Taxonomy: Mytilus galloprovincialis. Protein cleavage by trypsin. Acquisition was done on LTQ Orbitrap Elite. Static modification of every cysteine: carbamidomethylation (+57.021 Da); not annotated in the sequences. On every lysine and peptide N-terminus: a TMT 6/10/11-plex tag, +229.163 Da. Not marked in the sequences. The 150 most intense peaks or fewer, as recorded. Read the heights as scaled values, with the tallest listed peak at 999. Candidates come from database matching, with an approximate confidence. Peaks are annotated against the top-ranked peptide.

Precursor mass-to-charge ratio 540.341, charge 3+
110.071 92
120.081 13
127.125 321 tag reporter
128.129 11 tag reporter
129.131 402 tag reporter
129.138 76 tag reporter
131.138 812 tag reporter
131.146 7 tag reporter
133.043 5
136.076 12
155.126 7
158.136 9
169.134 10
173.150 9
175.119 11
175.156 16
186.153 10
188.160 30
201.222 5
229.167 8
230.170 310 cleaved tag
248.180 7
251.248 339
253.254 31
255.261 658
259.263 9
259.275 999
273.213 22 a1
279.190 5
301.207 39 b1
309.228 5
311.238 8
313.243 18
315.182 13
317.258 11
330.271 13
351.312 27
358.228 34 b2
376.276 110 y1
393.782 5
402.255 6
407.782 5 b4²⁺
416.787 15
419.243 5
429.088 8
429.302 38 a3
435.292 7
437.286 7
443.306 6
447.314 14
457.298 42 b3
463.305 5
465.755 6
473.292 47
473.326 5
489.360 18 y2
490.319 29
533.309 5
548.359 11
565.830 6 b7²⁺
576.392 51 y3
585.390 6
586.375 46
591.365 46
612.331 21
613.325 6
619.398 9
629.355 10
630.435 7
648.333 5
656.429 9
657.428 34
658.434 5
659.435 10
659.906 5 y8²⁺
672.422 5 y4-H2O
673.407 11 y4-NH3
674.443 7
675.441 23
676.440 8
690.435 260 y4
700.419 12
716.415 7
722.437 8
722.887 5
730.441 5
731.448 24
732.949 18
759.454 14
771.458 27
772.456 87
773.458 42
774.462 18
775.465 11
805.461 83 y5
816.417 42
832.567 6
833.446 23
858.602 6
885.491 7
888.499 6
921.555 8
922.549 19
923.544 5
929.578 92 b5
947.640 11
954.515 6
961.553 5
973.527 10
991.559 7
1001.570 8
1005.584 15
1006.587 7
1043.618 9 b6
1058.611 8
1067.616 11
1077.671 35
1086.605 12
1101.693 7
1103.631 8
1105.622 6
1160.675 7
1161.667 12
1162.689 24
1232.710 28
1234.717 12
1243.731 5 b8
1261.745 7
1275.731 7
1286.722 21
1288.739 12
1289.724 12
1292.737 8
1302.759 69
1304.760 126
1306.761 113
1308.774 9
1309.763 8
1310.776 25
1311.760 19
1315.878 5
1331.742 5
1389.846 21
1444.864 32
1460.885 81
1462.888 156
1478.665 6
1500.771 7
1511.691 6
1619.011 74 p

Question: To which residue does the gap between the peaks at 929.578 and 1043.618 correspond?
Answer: Between the peaks lies a gap of 114.040, matching asparagine (N), for which the residue mass is 114.043.

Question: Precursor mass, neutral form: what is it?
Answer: The neutral mass is 1618.001 Da, from (m/z − 1.00728) × 3.

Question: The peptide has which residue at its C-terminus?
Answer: Lysine, K.

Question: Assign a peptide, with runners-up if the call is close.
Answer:
  AGVKN[Deamidated]NSLK (0.99)

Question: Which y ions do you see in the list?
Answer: y1, y2, y3, y4, y5 and y8.

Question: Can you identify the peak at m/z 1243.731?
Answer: What appears at m/z 1243.731 is b8, namely the first 8 residues (AGVKNNSL), charge 1+.

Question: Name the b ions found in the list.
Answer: b1, b2, b3, b4, b5, b6, b7 and b8.

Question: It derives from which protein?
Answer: Histone H1/5 (MGAL_10B020906, A0A8B6HL96), residues 82 to 90 (shared; other genes: 1).